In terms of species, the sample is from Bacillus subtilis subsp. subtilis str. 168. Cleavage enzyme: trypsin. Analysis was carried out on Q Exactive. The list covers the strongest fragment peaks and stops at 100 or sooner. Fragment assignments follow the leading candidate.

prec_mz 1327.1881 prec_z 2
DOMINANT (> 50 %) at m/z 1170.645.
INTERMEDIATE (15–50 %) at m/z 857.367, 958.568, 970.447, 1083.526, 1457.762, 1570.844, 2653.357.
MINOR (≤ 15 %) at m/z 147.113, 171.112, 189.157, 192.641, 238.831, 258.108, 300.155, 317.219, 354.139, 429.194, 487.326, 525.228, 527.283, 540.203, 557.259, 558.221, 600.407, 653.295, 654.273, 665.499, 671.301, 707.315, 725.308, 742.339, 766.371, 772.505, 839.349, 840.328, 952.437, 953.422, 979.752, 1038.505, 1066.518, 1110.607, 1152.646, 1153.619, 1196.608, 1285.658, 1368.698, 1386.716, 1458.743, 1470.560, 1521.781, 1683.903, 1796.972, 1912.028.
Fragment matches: no assignments
Proposed peptide: not identified
Precursor neutral mass: 2652.362 Da